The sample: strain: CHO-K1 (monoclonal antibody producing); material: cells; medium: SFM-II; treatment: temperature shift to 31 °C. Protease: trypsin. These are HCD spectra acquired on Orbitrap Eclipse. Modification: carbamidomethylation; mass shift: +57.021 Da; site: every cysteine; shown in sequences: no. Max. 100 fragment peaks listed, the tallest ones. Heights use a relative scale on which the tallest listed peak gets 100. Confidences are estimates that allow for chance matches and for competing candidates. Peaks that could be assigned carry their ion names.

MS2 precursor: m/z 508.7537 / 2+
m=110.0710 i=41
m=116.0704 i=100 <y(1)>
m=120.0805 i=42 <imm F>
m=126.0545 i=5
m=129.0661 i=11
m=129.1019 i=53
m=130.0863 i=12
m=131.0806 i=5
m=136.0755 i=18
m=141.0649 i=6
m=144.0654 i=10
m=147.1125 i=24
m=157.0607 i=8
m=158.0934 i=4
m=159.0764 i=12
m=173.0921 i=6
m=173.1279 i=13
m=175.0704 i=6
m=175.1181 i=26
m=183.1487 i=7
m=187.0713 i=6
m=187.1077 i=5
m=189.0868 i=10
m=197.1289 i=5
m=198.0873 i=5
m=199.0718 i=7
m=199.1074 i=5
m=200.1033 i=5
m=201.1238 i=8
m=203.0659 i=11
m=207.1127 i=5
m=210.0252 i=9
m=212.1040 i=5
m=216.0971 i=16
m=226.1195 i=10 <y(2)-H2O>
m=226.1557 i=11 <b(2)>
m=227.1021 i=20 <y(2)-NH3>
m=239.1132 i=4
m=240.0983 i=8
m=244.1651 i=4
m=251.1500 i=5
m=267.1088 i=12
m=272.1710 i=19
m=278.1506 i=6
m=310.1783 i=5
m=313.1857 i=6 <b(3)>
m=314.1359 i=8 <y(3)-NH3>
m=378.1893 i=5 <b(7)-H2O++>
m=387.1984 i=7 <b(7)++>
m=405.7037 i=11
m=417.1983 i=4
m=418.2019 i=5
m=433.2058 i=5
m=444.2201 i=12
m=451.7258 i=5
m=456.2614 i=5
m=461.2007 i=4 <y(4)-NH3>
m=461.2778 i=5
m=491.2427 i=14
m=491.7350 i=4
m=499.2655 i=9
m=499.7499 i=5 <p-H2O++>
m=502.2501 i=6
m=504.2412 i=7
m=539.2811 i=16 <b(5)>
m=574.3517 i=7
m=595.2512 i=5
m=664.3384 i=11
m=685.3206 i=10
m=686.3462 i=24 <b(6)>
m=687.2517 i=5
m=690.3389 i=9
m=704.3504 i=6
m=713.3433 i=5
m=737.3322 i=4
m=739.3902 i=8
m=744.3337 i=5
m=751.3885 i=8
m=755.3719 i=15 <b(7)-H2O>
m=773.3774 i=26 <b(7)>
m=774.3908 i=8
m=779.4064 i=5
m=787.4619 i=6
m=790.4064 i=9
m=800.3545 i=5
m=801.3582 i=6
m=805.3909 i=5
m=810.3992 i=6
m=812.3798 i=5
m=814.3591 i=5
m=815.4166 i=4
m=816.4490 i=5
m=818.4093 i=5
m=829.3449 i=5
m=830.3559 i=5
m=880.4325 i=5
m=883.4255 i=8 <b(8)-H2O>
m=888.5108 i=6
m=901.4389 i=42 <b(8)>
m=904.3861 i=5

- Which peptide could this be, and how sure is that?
  1) KPSPEFSQP | very strong

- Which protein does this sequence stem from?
  Thioredoxin-related transmembrane protein 1 (Tmx1, G3ILB1), residues 221 to 229.

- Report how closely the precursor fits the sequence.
  Theory gives m/z 508.7560; the error is then -4.5 ppm.

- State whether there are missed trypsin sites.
  None.

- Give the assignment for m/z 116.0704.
  The peak at m/z 116.0704 is assigned to y(1), which represents the last residue (P), charge 1+.